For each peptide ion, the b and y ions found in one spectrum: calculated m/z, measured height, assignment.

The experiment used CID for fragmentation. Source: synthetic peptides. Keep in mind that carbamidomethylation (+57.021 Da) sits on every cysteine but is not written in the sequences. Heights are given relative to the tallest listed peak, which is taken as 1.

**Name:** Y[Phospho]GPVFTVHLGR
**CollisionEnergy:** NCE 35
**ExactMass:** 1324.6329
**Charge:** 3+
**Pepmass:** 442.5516
mz=415.24; I=1.00; assignment=y_7 2+
mz=513.30; I=0.43; assignment=y_9 2+
mz=341.70; I=0.20; assignment=y_6 2+
mz=464.77; I=0.14; assignment=y_8 2+
mz=497.18; I=0.14; assignment=b_4
mz=541.81; I=0.11; assignment=y_10 2+
mz=644.25; I=0.07; assignment=b_5
mz=301.06; I=0.05; assignment=b_2
mz=398.11; I=0.05; assignment=b_3
mz=241.65; I=0.04; assignment=y_4 2+
mz=291.18; I=0.03; assignment=y_5 2+
mz=482.28; I=0.02; assignment=y_4
mz=345.22; I=0.01; assignment=y_3
END

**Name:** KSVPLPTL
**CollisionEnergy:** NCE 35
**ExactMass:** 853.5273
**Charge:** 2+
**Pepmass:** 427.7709
mz=525.34; I=1.00; assignment=b_5
mz=330.20; I=0.80; assignment=y_3
mz=540.34; I=0.69; assignment=y_5
mz=315.20; I=0.45; assignment=b_3
mz=723.44; I=0.39; assignment=b_7
mz=311.70; I=0.16; assignment=b_6 2+
mz=362.22; I=0.15; assignment=b_7 2+
mz=132.10; I=0.06; assignment=y_1
mz=622.39; I=0.06; assignment=b_6
mz=233.15; I=0.05; assignment=y_2
mz=443.29; I=0.04; assignment=y_4
mz=639.41; I=0.04; assignment=y_6
mz=216.13; I=0.03; assignment=b_2
mz=412.26; I=0.03; assignment=b_4
END

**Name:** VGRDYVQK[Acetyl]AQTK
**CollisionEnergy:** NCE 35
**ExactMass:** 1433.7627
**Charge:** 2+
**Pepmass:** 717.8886
mz=1059.56; I=1.00; assignment=b_9
mz=1187.62; I=0.92; assignment=b_10
mz=988.52; I=0.85; assignment=b_8
mz=690.36; I=0.66; assignment=b_6
mz=818.42; I=0.62; assignment=b_7
mz=617.36; I=0.36; assignment=y_5
mz=1007.55; I=0.36; assignment=y_8
mz=1288.66; I=0.33; assignment=b_11
mz=447.26; I=0.32; assignment=y_4
mz=428.23; I=0.29; assignment=b_4
mz=745.42; I=0.29; assignment=y_6
mz=644.84; I=0.22; assignment=b_11 2+
mz=591.29; I=0.17; assignment=b_5
mz=1122.58; I=0.17; assignment=y_9
mz=248.16; I=0.16; assignment=y_2
mz=844.49; I=0.16; assignment=y_7
mz=494.76; I=0.15; assignment=b_8 2+
mz=530.28; I=0.15; assignment=b_9 2+
mz=376.22; I=0.09; assignment=y_3
mz=668.35; I=0.09; assignment=y_11 2+
mz=313.20; I=0.07; assignment=b_3
mz=594.31; I=0.07; assignment=b_10 2+
mz=639.84; I=0.07; assignment=y_10 2+
mz=373.21; I=0.01; assignment=y_6 2+
mz=422.75; I=0.01; assignment=y_7 2+
mz=504.28; I=0.01; assignment=y_8 2+
END

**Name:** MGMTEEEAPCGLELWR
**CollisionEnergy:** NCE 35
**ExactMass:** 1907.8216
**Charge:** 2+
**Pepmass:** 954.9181
mz=1030.51; I=1.00; assignment=y_8
mz=879.32; I=0.29; assignment=b_8
mz=1101.55; I=0.26; assignment=y_9
mz=860.89; I=0.18; assignment=y_14 2+
mz=603.32; I=0.12; assignment=y_4
mz=1230.59; I=0.12; assignment=y_10
mz=1359.64; I=0.10; assignment=y_11
mz=808.29; I=0.07; assignment=b_7
mz=474.28; I=0.06; assignment=y_3
mz=773.43; I=0.06; assignment=y_6
mz=1306.51; I=0.05; assignment=b_12
mz=361.20; I=0.04; assignment=y_2
mz=1435.55; I=0.04; assignment=b_13
mz=1548.64; I=0.04; assignment=b_14
mz=1734.72; I=0.04; assignment=b_15
mz=679.24; I=0.03; assignment=b_6
mz=933.46; I=0.03; assignment=y_7
mz=1488.68; I=0.03; assignment=y_12
mz=550.20; I=0.02; assignment=b_5
mz=716.41; I=0.02; assignment=y_5
mz=795.37; I=0.02; assignment=y_13 2+
mz=1136.41; I=0.02; assignment=b_10
mz=889.40; I=0.01; assignment=y_15 2+
mz=1589.73; I=0.01; assignment=y_13
END

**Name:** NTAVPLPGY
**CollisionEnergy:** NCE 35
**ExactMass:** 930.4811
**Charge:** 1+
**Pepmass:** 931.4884
mz=546.29; I=1.00; assignment=y_5
mz=336.16; I=0.52; assignment=y_3
mz=596.34; I=0.44; assignment=b_6
mz=386.20; I=0.15; assignment=b_4
mz=645.36; I=0.10; assignment=y_6
mz=750.41; I=0.05; assignment=b_8
mz=287.14; I=0.04; assignment=b_3
mz=716.40; I=0.03; assignment=y_7
mz=449.24; I=0.02; assignment=y_4
mz=483.26; I=0.02; assignment=b_5
mz=693.39; I=0.02; assignment=b_7
END

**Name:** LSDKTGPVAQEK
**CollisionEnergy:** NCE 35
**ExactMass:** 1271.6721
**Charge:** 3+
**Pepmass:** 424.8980
mz=580.30; I=1.00; assignment=y_11 2+
mz=536.79; I=0.76; assignment=y_10 2+
mz=201.12; I=0.08; assignment=b_2
mz=475.25; I=0.07; assignment=y_4
mz=336.19; I=0.04; assignment=y_6 2+
mz=479.27; I=0.03; assignment=y_9 2+
mz=574.32; I=0.03; assignment=y_5
mz=399.72; I=0.02; assignment=b_8 2+
mz=602.31; I=0.02; assignment=b_6
mz=404.21; I=0.01; assignment=y_3
mz=829.44; I=0.01; assignment=y_8
END